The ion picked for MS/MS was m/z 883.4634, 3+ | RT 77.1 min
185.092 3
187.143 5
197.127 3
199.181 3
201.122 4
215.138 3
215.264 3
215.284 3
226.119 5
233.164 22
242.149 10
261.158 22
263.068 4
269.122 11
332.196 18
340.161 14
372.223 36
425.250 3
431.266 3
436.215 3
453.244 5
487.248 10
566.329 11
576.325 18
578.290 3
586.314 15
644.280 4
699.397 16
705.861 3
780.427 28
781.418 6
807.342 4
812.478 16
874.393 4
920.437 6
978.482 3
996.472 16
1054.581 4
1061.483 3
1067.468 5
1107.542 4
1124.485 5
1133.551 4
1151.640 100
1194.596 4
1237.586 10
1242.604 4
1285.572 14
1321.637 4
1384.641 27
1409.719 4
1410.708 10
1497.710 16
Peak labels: 226.12 int. PQ | 233.16 a2+ | 261.16 b2+ | 269.12 int. PGN | 332.20 b3+ | 340.16 int. PGNA | 372.22 y3+ | 431.27 b4+ | 453.24 int. PGNAL | 487.25 y4+ | 566.33 int. PGNALI | 576.33 y11++ | 578.29 b5+ | 586.31 y5+ | 699.40 y6+ | 812.48 y7+ | 1054.58 y10+ | 1151.64 y11+ | 1194.60 y22++ | 1242.60 b23-H2O++ | 1285.57 b11+ | 1384.64 b12+ | 1497.71 b13+
First choice: FIAVM(+15.99)YDDKEGVIPGNALIVDPQK - confident, 99%
Chemical formula: C120H190N28O37S
Calculated monoisotopic mass: 2647.3567 Da
Mass error: +4.4 ppm
Cleavages seen: 13 of 23
From protein: Achaete scute target 1 (A0A7M7QZ20)
Taxon: Nasonia vitripennis

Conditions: Organism: Nasonia vitripennis. Proteolysis: trypsin. Instrument used: Q Exactive HF.